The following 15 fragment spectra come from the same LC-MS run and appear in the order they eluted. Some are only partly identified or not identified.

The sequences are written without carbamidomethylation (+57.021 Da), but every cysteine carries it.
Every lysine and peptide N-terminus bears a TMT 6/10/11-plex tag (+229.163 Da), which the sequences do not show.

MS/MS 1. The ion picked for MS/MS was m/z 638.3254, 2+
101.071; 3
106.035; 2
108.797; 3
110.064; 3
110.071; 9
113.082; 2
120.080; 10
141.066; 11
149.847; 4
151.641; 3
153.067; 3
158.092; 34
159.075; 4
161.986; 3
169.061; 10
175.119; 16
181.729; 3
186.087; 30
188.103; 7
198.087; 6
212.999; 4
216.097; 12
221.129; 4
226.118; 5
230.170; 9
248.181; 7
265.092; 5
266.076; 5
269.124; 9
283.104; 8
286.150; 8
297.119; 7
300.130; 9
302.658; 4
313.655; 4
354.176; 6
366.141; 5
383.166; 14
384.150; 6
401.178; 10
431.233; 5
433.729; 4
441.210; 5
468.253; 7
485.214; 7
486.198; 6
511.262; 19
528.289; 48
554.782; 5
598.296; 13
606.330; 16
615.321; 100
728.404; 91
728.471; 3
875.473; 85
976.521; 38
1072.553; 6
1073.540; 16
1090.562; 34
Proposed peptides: not identified

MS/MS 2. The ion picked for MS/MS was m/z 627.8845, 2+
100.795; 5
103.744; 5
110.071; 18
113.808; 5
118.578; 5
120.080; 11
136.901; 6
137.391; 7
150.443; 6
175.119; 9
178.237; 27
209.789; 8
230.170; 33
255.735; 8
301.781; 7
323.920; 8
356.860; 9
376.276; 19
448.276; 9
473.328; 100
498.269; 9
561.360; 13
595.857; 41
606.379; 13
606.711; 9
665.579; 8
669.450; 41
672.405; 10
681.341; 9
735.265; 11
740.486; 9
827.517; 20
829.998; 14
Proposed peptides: unknown

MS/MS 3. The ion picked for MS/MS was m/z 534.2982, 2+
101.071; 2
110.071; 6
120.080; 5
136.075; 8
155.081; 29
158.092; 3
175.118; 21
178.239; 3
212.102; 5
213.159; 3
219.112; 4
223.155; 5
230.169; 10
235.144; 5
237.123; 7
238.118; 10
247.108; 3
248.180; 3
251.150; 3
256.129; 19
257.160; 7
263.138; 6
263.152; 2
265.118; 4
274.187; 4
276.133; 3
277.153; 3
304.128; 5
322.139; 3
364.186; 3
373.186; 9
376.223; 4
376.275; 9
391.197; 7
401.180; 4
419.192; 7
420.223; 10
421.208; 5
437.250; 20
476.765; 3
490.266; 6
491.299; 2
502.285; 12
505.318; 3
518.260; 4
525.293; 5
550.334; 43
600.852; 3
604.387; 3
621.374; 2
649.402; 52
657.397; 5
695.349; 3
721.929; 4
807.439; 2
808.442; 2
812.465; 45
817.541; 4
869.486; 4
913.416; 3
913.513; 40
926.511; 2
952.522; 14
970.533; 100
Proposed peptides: unassigned

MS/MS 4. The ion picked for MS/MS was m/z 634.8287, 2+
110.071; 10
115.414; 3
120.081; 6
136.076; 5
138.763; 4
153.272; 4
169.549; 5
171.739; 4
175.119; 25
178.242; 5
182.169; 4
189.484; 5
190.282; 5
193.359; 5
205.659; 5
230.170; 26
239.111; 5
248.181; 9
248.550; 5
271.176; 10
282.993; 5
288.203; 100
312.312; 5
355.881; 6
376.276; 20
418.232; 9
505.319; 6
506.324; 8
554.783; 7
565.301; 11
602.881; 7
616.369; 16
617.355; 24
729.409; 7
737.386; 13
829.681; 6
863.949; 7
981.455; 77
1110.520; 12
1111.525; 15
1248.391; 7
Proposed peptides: unidentified

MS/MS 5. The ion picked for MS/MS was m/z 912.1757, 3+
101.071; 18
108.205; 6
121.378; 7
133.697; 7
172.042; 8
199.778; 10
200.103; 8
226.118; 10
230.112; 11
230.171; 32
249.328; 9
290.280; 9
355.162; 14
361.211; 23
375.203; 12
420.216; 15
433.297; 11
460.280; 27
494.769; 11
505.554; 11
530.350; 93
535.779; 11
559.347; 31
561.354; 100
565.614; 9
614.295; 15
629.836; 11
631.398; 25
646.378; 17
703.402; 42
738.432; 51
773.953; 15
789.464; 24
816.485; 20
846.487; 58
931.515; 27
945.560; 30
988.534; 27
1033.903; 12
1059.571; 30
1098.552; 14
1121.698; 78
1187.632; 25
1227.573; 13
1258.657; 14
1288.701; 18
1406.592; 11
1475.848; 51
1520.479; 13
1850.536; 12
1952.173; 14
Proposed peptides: no reliable match

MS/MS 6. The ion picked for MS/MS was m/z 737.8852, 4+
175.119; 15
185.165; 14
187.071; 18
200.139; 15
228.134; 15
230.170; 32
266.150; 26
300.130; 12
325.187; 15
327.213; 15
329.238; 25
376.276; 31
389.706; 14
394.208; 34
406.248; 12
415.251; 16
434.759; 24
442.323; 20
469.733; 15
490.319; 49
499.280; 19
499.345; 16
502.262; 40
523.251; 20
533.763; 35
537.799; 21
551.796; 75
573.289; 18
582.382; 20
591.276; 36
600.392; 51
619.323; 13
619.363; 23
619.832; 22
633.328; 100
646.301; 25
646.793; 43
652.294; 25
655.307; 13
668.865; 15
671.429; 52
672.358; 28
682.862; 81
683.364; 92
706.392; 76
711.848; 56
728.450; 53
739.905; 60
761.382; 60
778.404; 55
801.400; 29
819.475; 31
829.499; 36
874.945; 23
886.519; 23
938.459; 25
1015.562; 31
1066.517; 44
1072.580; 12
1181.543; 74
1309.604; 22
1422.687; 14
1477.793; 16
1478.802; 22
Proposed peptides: no peptide assigned

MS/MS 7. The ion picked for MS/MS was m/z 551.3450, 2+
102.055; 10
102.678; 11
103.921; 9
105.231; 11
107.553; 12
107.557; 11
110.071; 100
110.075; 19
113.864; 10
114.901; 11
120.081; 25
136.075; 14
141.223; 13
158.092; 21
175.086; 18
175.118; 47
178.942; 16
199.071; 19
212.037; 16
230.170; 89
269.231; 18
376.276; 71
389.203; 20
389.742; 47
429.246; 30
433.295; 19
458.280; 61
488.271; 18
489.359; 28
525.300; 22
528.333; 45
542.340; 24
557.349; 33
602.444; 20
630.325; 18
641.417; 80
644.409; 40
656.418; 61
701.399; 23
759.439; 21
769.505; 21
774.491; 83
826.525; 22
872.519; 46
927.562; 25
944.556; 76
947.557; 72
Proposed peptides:
#1 LDVVLGTR | 99%
Mods: only the fixed ones
Calculated mass: 1100.6756 Da
Mass error: -0.2 ppm
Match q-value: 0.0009
Peak identities: 158.092 = y1-NH3, 175.118 = y1, 230.170 = cleaved tag, 429.246 = y4-NH3, 458.280 = b2, 542.340 = parent-H2O 2+, 557.349 = b3, 644.409 = y6, 656.418 = b4, 759.439 = y7, 769.505 = b5, 826.525 = b6, 927.562 = b7

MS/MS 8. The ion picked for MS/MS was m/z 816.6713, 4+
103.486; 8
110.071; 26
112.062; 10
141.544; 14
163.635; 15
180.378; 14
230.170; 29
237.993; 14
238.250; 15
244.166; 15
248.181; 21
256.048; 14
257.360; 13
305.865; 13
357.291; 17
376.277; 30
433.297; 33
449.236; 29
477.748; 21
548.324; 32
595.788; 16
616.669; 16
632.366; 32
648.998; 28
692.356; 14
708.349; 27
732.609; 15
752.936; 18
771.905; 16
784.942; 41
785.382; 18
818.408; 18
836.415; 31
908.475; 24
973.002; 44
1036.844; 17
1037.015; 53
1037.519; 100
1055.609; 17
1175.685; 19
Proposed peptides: not identified

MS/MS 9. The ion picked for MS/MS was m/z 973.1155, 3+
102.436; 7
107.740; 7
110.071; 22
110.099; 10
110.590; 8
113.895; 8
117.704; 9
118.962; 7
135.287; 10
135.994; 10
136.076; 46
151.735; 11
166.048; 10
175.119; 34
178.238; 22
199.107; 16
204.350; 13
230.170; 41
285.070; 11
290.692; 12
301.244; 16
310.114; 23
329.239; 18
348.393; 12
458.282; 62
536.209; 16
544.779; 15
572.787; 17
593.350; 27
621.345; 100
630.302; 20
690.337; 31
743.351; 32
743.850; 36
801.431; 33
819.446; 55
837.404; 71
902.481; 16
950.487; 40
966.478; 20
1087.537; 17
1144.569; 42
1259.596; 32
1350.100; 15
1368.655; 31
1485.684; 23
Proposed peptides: unassigned

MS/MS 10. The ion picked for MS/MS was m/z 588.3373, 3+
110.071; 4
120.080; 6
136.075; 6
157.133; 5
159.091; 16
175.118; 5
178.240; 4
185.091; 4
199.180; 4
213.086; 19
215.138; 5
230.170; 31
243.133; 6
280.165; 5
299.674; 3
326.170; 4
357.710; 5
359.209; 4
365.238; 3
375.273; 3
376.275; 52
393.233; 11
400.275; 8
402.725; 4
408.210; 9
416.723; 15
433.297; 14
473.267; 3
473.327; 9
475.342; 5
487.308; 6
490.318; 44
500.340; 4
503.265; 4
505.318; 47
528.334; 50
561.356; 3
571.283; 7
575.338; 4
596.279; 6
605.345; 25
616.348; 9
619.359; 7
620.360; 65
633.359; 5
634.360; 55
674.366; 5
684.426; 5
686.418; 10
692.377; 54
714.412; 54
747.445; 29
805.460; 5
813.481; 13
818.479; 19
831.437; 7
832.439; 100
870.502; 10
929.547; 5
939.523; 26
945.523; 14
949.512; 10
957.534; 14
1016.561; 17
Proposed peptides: none found

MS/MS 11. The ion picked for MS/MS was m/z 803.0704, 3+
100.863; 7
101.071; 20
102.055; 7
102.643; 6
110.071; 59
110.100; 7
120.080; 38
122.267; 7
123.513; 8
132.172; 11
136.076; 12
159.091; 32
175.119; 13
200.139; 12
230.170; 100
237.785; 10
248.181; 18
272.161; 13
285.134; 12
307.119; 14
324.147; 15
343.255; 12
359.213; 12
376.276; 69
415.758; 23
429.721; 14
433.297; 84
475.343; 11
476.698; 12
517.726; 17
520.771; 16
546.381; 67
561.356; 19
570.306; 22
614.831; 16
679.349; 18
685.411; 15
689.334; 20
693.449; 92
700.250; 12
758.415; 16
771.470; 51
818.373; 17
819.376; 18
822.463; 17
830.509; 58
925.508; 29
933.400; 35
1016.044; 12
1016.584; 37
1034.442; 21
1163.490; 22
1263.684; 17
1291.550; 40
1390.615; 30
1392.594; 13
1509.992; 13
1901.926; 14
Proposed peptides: unassigned
Seems to contain ions of: ESNEEDTEQVWHFLGK [z=3] - 376.276 = y1, 433.297 = y2, 546.381 = y3, 689.334 = b4, 693.449 = y4, 818.373 = b5, 830.509 = y5, 933.400 = b6, 1016.584 = y6, 1034.442 = b7, 1163.490 = b8, 1291.550 = b9, 1390.615 = b10

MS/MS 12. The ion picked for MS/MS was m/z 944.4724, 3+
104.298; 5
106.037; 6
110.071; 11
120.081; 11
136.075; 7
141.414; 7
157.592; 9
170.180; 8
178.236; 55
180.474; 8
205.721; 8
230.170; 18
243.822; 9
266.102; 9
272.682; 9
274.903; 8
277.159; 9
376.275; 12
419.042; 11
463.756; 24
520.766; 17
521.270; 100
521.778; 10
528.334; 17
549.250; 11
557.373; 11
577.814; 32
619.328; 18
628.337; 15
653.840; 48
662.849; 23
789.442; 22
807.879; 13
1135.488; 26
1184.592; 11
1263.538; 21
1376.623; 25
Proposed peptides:
#1 INAFNHDITSLIQGEESVGEGESR | 90%
Mods: only the fixed ones
Calculated mass: 2830.3936 Da
Mass error: +0.6 ppm
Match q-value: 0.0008
Peak identities: 110.071 = imm(H), 120.081 = imm(F), 230.170 = cleaved tag, 463.756 = b6 2+, 521.270 = b7 2+, 528.334 = b3, 577.814 = b8 2+, 619.328 = b9-H2O 2+, 628.337 = b9 2+, 662.849 = b10-H2O 2+, 789.442 = b5, 1135.488 = y11, 1263.538 = y12, 1376.623 = y13

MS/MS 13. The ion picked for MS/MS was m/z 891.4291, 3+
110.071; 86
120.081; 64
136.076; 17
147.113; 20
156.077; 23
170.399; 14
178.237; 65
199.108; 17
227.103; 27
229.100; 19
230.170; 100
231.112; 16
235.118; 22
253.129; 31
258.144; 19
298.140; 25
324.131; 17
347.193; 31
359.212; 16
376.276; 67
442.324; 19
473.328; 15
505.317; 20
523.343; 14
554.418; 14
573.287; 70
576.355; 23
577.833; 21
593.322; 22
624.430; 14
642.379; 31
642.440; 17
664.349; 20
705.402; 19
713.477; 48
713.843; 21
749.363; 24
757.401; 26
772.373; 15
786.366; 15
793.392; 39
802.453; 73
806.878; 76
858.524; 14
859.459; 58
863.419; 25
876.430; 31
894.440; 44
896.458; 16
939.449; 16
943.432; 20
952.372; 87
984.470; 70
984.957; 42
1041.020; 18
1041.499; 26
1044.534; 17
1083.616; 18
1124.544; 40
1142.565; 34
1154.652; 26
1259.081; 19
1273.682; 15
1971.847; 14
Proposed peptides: unknown

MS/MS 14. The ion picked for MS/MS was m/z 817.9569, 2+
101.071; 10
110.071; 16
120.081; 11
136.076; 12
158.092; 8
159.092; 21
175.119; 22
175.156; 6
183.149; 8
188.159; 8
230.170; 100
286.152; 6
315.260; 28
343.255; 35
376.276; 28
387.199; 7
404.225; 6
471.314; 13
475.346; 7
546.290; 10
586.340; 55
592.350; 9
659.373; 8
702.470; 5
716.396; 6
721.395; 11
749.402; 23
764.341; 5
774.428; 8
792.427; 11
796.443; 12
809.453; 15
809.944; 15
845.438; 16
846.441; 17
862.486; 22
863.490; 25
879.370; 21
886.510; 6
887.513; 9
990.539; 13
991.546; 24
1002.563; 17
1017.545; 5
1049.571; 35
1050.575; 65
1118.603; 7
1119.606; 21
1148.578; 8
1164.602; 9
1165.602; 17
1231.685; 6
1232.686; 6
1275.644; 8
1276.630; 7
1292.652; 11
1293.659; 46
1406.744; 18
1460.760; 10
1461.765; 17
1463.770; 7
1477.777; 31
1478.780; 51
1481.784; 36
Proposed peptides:
#1 IQDYLQQLTGAR | 99%
Mods: only the fixed ones
Calculated mass: 1633.8991 Da
Mass error: +0.1 ppm
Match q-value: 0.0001
Peak identities: 101.071 = imm(Q), 136.076 = imm(Y), 158.092 = y1-NH3, 175.119 = y1, 230.170 = cleaved tag, 286.152 = y3-NH3, 315.260 = a1, 343.255 = b1, 387.199 = y4-NH3, 404.225 = y4, 471.314 = b2, 586.340 = b3, 749.402 = b4, 862.486 = b5, 886.510 = y8, 990.539 = b6, 1049.571 = y9, 1118.603 = b7, 1164.602 = y10, 1231.685 = b8, 1232.686 = b8 isotope, 1292.652 = y11

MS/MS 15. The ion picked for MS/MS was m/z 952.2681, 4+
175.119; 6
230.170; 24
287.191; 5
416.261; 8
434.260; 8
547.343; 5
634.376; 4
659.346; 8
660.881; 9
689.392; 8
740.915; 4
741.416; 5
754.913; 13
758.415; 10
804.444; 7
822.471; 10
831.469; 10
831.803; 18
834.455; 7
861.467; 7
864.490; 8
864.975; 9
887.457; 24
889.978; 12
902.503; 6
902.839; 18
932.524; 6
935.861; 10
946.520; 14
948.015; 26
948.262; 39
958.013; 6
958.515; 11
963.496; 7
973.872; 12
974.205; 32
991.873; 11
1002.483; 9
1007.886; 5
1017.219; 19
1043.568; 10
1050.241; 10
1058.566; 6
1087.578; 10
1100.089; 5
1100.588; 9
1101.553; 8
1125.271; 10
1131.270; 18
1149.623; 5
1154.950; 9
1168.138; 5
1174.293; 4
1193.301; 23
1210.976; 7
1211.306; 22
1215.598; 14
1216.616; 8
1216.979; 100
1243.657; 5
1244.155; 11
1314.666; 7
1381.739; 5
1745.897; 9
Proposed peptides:
#1 GFLSAEEKGMVNGLWGKVNVDEVGGEALGR | 99%
Mods: only the fixed ones
Calculated mass: 3805.0441 Da
Mass error: -0.2 ppm
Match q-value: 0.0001
Peak identities: 175.119 = y1, 230.170 = cleaved tag, 287.191 = b1, 416.261 = y4, 434.260 = b2, 547.343 = b3, 634.376 = b4, 659.346 = y7, 660.881 = b8 2+, 689.392 = b9 2+, 754.913 = b10 2+, 758.415 = y8, 804.444 = b11 2+, 831.469 = b17 3+, 831.803 = b17 3+ isotope, 834.455 = b6, 861.467 = b12 2+, 864.490 = b18 3+, 864.975 = y15 2+, 887.457 = y9, 889.978 = b13 2+, 902.503 = b19 3+, 902.839 = b19 3+ isotope, 946.520 = b14 2+, 948.015 = parent-NH3 4+, 948.262 = parent-NH3 4+ isotope, 958.013 = y16 2+, 958.515 = y16 2+ isotope, 963.496 = b7, 973.872 = b21 3+, 974.205 = b21 3+ isotope, 1002.483 = y10, 1100.089 = y19 2+, 1100.588 = y19 2+ isotope, 1101.553 = y11, 1149.623 = y20 2+, 1211.306 = b29 3+, 1215.598 = y12, 1243.657 = y22 2+, 1244.155 = y22 2+ isotope, 1314.666 = y13

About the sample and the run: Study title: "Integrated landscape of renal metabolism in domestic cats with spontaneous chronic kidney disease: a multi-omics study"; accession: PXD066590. The sample analysed here came from Felis catus. The peptides result from digestion with trypsin. Analysis was carried out on Orbitrap Fusion Lumos.